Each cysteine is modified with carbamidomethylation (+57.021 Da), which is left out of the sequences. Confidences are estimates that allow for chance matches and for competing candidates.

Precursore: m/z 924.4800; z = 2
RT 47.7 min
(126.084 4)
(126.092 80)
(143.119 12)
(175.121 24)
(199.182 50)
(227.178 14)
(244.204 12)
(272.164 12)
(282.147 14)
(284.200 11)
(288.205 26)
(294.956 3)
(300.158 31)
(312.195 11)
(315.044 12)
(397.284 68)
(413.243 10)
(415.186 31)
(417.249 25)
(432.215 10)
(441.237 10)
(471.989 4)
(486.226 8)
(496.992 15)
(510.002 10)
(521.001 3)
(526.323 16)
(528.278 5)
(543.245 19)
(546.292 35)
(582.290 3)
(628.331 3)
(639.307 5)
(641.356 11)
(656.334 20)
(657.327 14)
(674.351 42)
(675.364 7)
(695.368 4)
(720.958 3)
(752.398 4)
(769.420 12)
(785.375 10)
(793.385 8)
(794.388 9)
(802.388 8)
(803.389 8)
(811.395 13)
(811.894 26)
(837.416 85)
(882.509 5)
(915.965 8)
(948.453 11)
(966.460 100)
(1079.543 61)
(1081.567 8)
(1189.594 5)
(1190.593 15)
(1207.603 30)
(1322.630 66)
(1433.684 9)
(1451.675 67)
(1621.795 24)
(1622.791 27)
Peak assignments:
- 175.121: y1 +R
- 288.205: y2 +L
- 417.249: y3 +E
- 546.292: y4 +E
- 674.351: y5 +Q
- 837.416: y6 +Y
- 966.460: y7 +E
- 1079.543: y8 +L
- 1207.603: y9 +Q
- 1322.630: y10 +D
- 1451.675: y11 +E
- 1621.795: y12 +K[Acetyl]
- 811.395: y12^2
- 227.178: b2 +LI
- 397.284: b3 +K[Acetyl]
- 526.323: b4 +E
- 641.356: b5 +D
- 769.420: b6 +Q
- 528.278: y4-H2O
- 657.327: y5-NH3
- 948.453: y7-H2O
- 1189.594: y9-H2O
- 802.388: y12-H2O^2
- 199.182: a2
- 915.965: precursor-NH3^2
- 272.164: K[Acetyl]E-CO internal
- 282.147: K[Acetyl]E-H2O internal
- 284.200: IK[Acetyl] internal
- 300.158: K[Acetyl]E internal
- 413.243: IK[Acetyl]E internal
- 415.186: K[Acetyl]ED internal
- 486.226: EDQL internal
- 543.245: K[Acetyl]EDQ internal
- 126.092: immonium K(ac)-NH3
- 143.119: immonium K(ac)
- 1622.791: y12 13C
Peptide: LIK[Acetyl]EDQLEYQEELR
Certainty: 0.98
PTMs: acetylation on K3
Formula: C81H130N20O29
Theoretical neutral mass: 1846.9313 Da
Cleavages seen: 12 of 13
Protein match: Dedicator of cytokinesis protein 10 (DOCK10, Q96BY6)
Location: 2118-2131
Order taken from the database: none

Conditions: Taxonomy: Homo sapiens. Digested with trypsin. The data were collected using HCD fragmentation.